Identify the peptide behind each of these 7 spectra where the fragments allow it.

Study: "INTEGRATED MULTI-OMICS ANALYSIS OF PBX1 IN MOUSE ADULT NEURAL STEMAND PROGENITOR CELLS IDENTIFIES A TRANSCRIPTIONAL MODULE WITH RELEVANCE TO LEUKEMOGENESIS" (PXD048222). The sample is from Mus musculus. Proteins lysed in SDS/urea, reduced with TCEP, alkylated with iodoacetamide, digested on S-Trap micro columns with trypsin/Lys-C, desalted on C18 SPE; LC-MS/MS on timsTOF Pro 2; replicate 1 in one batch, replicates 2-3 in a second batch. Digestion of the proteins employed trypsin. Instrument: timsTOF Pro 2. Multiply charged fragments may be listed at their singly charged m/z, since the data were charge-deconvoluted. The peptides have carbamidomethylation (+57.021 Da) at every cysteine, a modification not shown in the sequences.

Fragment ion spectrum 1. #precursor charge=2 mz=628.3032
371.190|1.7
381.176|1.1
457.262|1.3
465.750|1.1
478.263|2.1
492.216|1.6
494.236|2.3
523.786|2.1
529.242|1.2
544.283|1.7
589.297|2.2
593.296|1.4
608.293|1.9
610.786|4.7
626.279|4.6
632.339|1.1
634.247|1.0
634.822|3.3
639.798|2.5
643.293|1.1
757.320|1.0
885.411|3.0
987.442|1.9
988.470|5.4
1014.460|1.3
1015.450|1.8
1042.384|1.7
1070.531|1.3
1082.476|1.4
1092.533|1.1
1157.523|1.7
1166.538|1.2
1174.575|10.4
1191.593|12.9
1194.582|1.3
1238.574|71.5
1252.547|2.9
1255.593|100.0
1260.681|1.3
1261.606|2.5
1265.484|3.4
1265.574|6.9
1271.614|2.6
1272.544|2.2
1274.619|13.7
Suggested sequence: QLEKDFNSM[Oxidation]K 0.90
Monoisotopic mass: 1254.5914 Da | Share of listed intensity explained: 37% | Bond coverage: 4 of 9 | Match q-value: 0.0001 | Neutral mass: 1254.592 Da | Stretches of unproven order: Q1-L2, D5-N7, S8-K10
Marked peaks: 371.19 is b3; 381.18 is y3; 757.32 is y6; 885.41 is y7; 1014.46 is y8; 1255.59 is precursor

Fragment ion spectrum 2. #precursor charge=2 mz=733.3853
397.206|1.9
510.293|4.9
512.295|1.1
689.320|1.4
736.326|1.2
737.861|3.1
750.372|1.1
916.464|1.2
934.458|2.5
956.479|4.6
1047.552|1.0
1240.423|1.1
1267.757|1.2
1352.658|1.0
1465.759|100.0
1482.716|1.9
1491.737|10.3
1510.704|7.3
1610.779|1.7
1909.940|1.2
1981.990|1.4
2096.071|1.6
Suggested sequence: LPADLPGLGGPSSER 0.90
Monoisotopic mass: 1464.7573 Da | Share of listed intensity explained: 75% | Bond coverage: 4 of 14 | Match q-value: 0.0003 | Neutral mass: 1464.756 Da | Stretches of unproven order: P2-D4, P6-L8, G9-R15
Marked peaks: 397.21 is b4; 510.29 is b5; 689.32 is y7; 956.48 is y10; 1352.66 is y14; 1465.76 is precursor

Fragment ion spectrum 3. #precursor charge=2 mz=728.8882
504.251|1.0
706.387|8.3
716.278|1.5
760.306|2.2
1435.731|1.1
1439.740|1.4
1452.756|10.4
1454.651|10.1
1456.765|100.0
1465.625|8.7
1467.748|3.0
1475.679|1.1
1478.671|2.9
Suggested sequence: RIVQPMIDQSNR 0.60
Neutral mass: 1455.762 Da
Marked peaks: 504.25 is y4; 1456.77 is precursor

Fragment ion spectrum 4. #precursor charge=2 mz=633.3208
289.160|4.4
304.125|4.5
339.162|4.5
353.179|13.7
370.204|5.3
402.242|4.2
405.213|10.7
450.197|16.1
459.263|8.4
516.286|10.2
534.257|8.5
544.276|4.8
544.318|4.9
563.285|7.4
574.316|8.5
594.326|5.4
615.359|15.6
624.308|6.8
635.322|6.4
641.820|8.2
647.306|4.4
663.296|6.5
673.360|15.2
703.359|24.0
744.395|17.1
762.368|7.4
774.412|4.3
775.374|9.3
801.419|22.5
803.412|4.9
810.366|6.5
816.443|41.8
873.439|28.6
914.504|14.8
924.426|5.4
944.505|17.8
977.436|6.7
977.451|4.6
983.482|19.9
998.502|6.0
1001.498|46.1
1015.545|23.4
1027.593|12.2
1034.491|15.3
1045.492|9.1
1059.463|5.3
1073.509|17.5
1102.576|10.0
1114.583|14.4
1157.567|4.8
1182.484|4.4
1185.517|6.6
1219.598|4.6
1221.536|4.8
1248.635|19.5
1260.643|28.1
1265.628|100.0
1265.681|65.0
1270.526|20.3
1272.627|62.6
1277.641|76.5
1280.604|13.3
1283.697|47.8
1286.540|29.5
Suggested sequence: YSAQIEDLQAK 0.99
Monoisotopic mass: 1264.6299 Da | Share of listed intensity explained: 25% | Bond coverage: 6 of 10 | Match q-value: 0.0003 | Neutral mass: 1264.627 Da | Stretches of unproven order: D7-K11
Marked peaks: 304.13 is b3-H2O; 450.20 is b4; 563.29 is b5; 574.32 is y5; 624.31 is precursor-H2O++; 703.36 is y6; 816.44 is y7; 944.51 is y8; 998.50 is y9-NH3; 1015.55 is y9; 1102.58 is y10; 1265.63 is precursor

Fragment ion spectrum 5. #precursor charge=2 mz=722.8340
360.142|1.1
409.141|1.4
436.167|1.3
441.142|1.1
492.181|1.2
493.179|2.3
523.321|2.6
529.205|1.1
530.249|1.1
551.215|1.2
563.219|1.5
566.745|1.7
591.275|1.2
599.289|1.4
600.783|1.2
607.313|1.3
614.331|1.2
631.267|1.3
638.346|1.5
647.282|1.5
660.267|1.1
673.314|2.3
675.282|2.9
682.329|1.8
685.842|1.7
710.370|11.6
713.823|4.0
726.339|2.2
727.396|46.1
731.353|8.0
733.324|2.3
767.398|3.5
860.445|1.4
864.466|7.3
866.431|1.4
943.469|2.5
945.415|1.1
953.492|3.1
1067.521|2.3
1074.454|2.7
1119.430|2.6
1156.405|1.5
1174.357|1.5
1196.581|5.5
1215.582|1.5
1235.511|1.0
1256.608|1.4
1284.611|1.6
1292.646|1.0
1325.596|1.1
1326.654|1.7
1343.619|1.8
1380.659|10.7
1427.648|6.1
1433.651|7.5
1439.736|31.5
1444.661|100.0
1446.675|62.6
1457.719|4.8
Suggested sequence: TM[Oxidation]QDSVEDFKTK 0.90
Monoisotopic mass: 1443.6552 Da | Share of listed intensity explained: 33% | Bond coverage: 6 of 11 | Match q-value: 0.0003 | Neutral mass: 1443.653 Da | Stretches of unproven order: Q3-D4, S5-V6, F9-K12
Marked peaks: 492.18 is b4; 523.32 is y4; 638.35 is y5; 660.27 is b6-H2O; 713.82 is precursor-H2O++; 767.40 is y6; 953.49 is y8; 1196.58 is y10; 1325.60 is y11-H2O; 1343.62 is y11; 1444.66 is precursor

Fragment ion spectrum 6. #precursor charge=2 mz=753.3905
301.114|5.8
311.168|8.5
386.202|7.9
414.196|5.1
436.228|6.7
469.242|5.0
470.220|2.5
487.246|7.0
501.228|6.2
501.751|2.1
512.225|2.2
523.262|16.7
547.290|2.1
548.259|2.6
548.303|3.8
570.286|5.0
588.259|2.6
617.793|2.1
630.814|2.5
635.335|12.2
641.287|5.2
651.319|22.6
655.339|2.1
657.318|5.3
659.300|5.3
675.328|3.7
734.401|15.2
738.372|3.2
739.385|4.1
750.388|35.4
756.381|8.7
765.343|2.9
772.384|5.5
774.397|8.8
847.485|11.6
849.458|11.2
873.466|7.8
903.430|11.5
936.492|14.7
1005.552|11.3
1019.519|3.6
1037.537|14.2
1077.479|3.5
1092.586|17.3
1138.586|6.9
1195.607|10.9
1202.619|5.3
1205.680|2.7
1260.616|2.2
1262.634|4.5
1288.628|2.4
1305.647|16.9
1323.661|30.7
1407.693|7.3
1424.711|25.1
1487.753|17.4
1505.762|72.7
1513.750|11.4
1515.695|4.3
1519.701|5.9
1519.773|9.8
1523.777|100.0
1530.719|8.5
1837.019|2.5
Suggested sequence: DGQISSAIVSSVQSK 0.99
Monoisotopic mass: 1504.7733 Da | Share of listed intensity explained: 17% | Bond coverage: 8 of 14 | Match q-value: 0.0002 | Neutral mass: 1504.766 Da | Stretches of unproven order: D1-Q3, S11-K15
Marked peaks: 301.11 is b3; 386.20 is a4; 414.20 is b4; 501.23 is b5; 548.30 is y5; 588.26 is b6; 635.34 is y6; 641.29 is b7-H2O; 659.30 is b7; 734.40 is y7; 772.38 is b8; 847.49 is y8; 1005.55 is y10; 1092.59 is y11; 1205.68 is y12

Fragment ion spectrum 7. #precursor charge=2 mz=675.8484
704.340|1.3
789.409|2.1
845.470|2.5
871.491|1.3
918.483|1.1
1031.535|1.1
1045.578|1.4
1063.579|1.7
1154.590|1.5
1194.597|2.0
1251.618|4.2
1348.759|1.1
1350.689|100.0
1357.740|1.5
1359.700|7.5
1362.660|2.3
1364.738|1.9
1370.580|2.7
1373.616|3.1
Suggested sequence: VGYELKDEIER 0.90
Monoisotopic mass: 1349.6827 Da | Share of listed intensity explained: 78% | Bond coverage: 4 of 10 | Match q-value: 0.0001 | Neutral mass: 1349.682 Da | Stretches of unproven order: E4-L5, K6-R11
Marked peaks: 789.41 is y6; 1031.54 is y8; 1194.60 is y9; 1251.62 is y10; 1350.69 is precursor